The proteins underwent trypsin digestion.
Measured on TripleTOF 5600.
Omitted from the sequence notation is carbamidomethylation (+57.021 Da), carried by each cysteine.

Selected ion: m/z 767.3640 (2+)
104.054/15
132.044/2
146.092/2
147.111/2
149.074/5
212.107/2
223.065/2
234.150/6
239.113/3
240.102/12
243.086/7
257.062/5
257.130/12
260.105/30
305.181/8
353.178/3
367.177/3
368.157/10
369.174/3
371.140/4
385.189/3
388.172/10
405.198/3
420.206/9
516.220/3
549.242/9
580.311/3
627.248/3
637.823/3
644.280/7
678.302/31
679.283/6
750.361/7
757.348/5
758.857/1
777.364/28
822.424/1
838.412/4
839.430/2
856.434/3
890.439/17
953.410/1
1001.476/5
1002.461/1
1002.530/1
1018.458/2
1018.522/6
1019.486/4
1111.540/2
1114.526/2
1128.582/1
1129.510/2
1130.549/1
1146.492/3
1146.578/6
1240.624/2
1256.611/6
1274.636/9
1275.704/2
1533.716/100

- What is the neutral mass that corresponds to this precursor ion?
  1532.713 Da [(m/z − 1.00728) × 2].

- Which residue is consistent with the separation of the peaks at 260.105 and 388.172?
  The gap is 128.067, which matches glutamine (Q), residue mass 128.059.

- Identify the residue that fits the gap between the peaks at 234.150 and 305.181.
  Here the gap is 71.031, a match for alanine (A) with its residue mass of 71.037.

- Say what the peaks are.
  104.054 immonium M
147.111 y1+
234.150 y2+
260.105 b2+
305.181 y3+
371.140 b3-NH3+
388.172 b3+
420.206 y4+
516.220 b4+
549.242 y5+
627.248 b5-NH3+
637.823 y11++
644.280 b5+
678.302 y6+
758.857 p-NH3++
777.364 y7+
838.412 b7-H2O+
856.434 b7+
890.439 y8+
1001.476 y9-NH3+
1018.522 y9+
1114.526 b9+
1146.578 y10+
1256.611 y11-H2O+
1274.636 y11+
1533.716 p+

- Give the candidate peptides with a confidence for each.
  MQQQQLVEEDASK [0.99]

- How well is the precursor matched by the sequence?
  The theoretical value, m/z 767.3643, yields a relative error of -0.4 ppm.

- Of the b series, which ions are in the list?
  b2, b3, b4, b5, b7 and b9.

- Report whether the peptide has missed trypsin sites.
  No missed cleavages.